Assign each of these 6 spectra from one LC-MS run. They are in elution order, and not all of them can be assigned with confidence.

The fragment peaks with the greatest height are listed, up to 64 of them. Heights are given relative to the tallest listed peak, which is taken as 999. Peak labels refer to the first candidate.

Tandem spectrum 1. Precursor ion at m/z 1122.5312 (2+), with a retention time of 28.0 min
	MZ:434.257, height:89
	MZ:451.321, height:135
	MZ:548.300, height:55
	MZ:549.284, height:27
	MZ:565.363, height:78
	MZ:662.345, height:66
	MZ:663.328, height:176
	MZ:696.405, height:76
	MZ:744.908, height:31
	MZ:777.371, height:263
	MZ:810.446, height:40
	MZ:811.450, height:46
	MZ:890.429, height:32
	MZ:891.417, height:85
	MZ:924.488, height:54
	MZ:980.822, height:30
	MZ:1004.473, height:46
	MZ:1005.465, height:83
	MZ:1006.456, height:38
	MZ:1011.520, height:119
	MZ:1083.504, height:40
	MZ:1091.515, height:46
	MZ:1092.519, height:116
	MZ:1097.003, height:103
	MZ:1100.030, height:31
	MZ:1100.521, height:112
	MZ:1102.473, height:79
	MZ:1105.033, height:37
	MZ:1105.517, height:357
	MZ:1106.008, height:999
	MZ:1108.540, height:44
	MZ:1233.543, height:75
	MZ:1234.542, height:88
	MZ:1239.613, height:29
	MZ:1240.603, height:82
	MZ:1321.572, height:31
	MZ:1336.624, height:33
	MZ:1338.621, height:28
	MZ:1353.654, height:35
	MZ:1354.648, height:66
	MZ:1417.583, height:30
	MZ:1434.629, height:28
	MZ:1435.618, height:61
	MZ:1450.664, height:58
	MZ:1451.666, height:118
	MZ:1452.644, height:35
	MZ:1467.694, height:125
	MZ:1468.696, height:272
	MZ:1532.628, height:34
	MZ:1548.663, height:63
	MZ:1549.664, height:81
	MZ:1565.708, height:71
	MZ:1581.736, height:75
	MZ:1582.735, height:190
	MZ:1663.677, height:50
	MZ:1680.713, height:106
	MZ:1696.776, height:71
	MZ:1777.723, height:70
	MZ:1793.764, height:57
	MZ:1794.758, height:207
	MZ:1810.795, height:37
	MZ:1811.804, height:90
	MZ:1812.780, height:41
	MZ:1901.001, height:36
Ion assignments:
434.26  b1+
451.32  y1+
548.30  b2+
565.36  y2+
663.33  b3+
696.41  y3+
777.37  b4+
810.45  y4+
891.42  b5+
924.49  y5+
1005.47  b6+
1011.52  y6+
1102.47  b7-NH3+
1108.54  y7-NH3+
1233.54  b8+
1234.54  b8+ iso1
1239.61  y8+
1336.62  y9-NH3+
1353.65  y9+
1417.58  b10-NH3+
1434.63  b10+
1450.66  y10-NH3+
1467.69  y10+
1548.66  b11+
1549.66  b11+ iso1
1581.74  y11+
1696.78  y12+
1793.76  b13+
1810.80  y13+
Peptide candidates:
  (tmtpro)-ENN(deam)NNNNNSNNMNK(tmtpro) 55%
  (tmtpro)-ENNN(deam)NNNNSNNMNK(tmtpro) 35%
  (tmtpro)-EN(deam)NNNNNNSNNMNK(tmtpro) 5%
The fragments leave the site open.

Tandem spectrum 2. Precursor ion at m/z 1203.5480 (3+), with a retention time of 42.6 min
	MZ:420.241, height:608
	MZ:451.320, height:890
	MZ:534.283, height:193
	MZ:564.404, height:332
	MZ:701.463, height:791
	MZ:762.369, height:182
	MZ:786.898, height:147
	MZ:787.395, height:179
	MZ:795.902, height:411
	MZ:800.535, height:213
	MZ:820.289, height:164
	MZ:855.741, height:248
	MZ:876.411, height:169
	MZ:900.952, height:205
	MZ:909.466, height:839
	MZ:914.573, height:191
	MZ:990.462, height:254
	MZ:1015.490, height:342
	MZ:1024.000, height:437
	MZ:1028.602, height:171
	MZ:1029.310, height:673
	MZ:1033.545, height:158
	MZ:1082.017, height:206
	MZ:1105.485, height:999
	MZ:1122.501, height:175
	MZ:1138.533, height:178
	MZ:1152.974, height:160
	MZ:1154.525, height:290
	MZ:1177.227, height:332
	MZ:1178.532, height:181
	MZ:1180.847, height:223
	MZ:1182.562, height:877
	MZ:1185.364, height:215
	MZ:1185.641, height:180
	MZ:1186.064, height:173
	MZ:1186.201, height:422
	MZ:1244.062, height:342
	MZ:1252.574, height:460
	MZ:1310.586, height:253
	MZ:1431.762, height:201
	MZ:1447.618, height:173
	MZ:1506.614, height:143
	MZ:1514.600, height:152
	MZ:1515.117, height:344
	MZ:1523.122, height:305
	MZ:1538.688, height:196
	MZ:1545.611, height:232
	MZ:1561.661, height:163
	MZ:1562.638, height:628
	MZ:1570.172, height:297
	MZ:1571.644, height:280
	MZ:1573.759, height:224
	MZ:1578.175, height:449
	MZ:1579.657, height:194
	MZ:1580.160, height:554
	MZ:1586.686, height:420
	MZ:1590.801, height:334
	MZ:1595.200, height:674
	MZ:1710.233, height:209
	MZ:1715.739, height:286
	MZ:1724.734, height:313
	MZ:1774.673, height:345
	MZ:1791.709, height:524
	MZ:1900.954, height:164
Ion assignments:
420.24  b1+
451.32  y1+
534.28  b2+
564.40  y2+
701.46  y3+
762.37  b4+
786.90  y11-H2O++
787.40  y11-NH3++
795.90  y11++
800.54  y4+
876.41  b5+
900.95  y13-NH3++
909.47  y13++
914.57  y5+
990.46  b6+
1015.49  y15-NH3++
1024.00  y15++
1105.49  b7+
1138.53  y17++
1244.06  y19-NH3++
1252.57  y19++
1447.62  b10+
1514.60  b24-NH3++
1523.12  b24++
1545.61  b11-NH3+
1562.64  b11+
1573.76  y11-NH3+
1579.66  b25++
1580.16  b25++ iso1
1586.69  y25-NH3++
1590.80  y11+
1595.20  y25++
1774.67  b13-NH3+
1791.71  b13+
Peptide candidates:
  (tmtpro)-N(deam)NNNNNDNNNDNDNIC(cam)SNSNNNVHIK(tmtpro) 95%

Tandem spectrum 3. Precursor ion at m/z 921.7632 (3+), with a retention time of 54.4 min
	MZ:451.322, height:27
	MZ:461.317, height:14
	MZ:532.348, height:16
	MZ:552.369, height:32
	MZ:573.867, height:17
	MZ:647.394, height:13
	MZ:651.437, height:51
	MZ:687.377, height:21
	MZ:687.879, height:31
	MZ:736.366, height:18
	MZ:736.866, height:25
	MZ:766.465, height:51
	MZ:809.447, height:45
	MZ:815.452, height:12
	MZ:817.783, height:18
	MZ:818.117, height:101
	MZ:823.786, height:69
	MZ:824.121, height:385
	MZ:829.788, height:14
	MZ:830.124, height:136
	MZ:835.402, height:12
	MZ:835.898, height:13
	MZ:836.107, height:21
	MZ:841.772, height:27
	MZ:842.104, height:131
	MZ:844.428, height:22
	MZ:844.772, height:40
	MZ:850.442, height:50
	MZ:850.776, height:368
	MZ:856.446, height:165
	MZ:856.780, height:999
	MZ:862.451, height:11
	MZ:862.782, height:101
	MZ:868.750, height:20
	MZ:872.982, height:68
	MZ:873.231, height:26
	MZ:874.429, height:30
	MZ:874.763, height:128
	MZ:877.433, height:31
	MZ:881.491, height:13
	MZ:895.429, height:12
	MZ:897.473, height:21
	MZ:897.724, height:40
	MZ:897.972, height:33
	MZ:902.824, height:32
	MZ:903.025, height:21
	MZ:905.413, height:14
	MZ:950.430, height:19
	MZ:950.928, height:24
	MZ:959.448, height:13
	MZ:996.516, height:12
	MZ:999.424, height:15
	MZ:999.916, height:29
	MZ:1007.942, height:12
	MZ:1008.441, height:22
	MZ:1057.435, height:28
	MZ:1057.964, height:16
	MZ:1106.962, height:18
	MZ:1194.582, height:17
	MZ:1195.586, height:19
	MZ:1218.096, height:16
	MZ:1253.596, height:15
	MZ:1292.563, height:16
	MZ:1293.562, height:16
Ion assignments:
451.32  y1+
461.32  b1+
532.35  b4-H3PO4++
552.37  y2+
651.44  y3+
687.38  b6-H3PO4++
687.88  b6-H3PO4++ iso1
736.37  b6++
736.87  b6++ iso1
766.47  y4+
835.40  b8-H3PO4++
835.90  b8-H3PO4++ iso1
881.49  y5+
950.43  b10-H3PO4++
950.93  b10-H3PO4++ iso1
996.52  y6+
1007.94  b11-H3PO4++
1008.44  b11-H3PO4++ iso1
1194.58  y8-H3PO4+
1195.59  y8-H3PO4+ iso1
1292.56  y8+
1293.56  y8+ iso1
Peptide candidates:
  (tmtpro)-RK(tmtpro)TS(ph)T(ph)ES(ph)EDDDVTK(tmtpro) 60%
  (tmtpro)-RK(tmtpro)T(ph)ST(ph)ES(ph)EDDDVTK(tmtpro) 20%
  (tmtpro)-RK(tmtpro)T(ph)S(ph)TES(ph)EDDDVTK(tmtpro) 10%
The fragments leave the site open.

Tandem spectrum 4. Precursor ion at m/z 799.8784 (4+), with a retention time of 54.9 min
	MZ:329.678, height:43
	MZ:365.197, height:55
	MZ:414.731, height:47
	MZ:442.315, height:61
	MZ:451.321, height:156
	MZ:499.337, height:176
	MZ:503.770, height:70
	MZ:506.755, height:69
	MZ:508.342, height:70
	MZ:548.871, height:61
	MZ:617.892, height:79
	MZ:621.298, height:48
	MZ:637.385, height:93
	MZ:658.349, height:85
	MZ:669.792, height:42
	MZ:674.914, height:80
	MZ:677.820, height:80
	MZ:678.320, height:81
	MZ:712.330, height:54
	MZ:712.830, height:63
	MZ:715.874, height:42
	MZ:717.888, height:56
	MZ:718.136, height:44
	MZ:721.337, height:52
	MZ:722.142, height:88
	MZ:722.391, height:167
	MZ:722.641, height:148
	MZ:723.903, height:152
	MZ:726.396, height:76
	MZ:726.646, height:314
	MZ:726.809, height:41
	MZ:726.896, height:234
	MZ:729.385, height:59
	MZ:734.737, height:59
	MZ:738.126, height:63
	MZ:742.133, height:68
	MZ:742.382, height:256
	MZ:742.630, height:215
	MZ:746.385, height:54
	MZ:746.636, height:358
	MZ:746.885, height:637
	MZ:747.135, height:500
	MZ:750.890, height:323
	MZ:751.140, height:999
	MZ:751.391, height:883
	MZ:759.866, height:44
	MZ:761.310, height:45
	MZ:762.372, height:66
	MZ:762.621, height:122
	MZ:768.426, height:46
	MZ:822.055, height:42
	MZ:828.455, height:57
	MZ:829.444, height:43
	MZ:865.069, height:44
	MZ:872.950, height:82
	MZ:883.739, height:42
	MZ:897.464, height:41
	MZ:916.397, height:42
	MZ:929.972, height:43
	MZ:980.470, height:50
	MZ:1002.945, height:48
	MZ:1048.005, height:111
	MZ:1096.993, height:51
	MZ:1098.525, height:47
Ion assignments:
329.68  b3++
365.20  b4++
414.73  b5++
442.32  y2++
451.32  y1+
499.34  y3++
506.76  b7-H3PO4++
548.87  y4++
658.35  b3+
669.79  b9++
677.82  b10-H3PO4++
678.32  b10-H3PO4++ iso1
715.87  y6++
721.34  b11-H3PO4++
723.90  y7-H3PO4++
726.81  b10++
729.39  b4+
828.46  b5+
872.95  y9++
929.97  y10++
Peptide candidates:
  (tmtpro)-THDAVS(ph)DNNNSINS(ph)S(ph)VNK(tmtpro)K(tmtpro) 95%

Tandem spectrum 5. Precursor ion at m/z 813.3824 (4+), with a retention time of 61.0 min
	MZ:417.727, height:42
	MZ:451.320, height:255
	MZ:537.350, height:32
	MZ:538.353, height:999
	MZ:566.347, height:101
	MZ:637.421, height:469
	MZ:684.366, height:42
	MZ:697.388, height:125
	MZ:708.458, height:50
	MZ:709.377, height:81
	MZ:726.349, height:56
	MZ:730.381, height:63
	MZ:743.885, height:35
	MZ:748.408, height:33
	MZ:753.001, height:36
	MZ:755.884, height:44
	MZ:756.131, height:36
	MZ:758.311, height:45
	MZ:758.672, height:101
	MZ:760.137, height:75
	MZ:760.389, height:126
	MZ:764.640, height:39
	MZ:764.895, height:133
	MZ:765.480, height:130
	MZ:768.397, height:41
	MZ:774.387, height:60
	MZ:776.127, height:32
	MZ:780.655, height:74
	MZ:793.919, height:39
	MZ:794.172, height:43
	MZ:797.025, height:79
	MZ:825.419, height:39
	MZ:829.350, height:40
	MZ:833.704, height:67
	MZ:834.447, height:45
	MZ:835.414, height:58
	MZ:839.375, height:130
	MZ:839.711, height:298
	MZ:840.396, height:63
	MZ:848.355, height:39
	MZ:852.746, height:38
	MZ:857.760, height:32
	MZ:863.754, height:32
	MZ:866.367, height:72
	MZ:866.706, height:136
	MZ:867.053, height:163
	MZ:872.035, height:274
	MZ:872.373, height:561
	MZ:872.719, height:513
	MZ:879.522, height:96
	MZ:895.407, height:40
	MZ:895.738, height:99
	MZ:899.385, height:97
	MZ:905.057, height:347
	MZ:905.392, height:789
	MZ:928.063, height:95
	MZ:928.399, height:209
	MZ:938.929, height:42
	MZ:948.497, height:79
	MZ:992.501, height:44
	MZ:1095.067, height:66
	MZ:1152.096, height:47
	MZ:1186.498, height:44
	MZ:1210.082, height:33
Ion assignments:
451.32  y1+
538.35  y2+
637.42  y3+
708.46  y4+
709.38  b7++
743.89  b8-H3PO4++
758.31  b13+++
765.48  y5+
825.42  b9-H3PO4++
829.35  b15+++
848.36  b16+++
872.04  b17+++
872.37  b17+++ iso1
879.52  y6+
905.06  b18+++
905.39  b18+++ iso1
938.93  b10++
1186.50  b14++
Peptide candidates:
  (tmtpro)-GRK(tmtpro)AS(ph)NDS(ph)YENS(ph)DVNGAVSK(tmtpro) 85%
  (tmtpro)-GRK(tmtpro)AS(ph)NDSY(ph)ENS(ph)DVNGAVSK(tmtpro) 5%
The fragments leave the site open.

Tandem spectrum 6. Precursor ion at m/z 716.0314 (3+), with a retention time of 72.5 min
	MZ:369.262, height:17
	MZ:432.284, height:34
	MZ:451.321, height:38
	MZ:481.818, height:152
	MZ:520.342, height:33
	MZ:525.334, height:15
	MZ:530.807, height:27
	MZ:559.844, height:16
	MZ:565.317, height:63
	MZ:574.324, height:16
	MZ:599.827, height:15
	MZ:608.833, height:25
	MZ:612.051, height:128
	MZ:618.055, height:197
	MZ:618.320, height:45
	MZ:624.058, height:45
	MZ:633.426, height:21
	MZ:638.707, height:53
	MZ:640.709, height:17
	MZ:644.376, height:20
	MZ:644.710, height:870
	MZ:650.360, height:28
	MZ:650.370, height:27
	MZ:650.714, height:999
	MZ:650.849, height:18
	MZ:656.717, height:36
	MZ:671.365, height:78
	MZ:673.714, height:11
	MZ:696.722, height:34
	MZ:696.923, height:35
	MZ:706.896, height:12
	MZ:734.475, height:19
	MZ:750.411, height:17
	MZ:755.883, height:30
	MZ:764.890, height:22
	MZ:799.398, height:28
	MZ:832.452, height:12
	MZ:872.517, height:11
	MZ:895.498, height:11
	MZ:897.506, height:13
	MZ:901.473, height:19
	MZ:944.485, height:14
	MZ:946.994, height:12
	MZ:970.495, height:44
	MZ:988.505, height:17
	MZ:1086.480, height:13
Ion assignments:
369.26  b1++
432.28  b3-H3PO4++
451.32  y1+
481.82  b4-H3PO4++
520.34  y2-H3PO4+
525.33  b5-H3PO4++
530.81  b4++
565.32  b5-H2O++
574.32  b5++
608.83  b6-H3PO4++
618.32  y2+
633.43  y3-H3PO4+
734.48  y4-H3PO4+
755.88  b8-H2O++
764.89  b8++
799.40  b9-H3PO4++
832.45  y4+
901.47  y5-H3PO4+
988.51  y6-H3PO4+
1086.48  y6+
Peptide candidates:
  (tmtpro)-K(tmtpro)GS(ph)VSS(ph)TIS(ph)K(tmtpro) 90%

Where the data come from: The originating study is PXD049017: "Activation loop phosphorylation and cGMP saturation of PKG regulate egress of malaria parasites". Origin (species): Plasmodium falciparum 3D7. The study examines how stimulation loop phosphorylation (T695) and cGMP binding regulate the Plasmodium falciparum cGMP-dependent protein kinase PKG during egress. Schizonts from a PKG-GFP control line and rapamycin-treated T695A and T695E mutant lines were synchronised with compound 2, released for 15 minutes, and profiled by TMTpro 18-plex phosphoproteomics. All conditions are mixed in each run. Sample conditions: strain: 3D7; material: schizonts; treatment: compound 2 for 2 h then washout for 15 min; extract: phosphopeptides (SMOAC TiO2 and Fe-NTA), high pH reversed-phase fraction; tmt mix: PKG-GFP control, pkg T695A and pkg T695E lines (rapamycin treated), 3 biological x 2 technical replicates; fraction: 4. Protease for the digest: trypsin. The mass spectrometer used was Orbitrap Eclipse, with CID as the fragmentation method.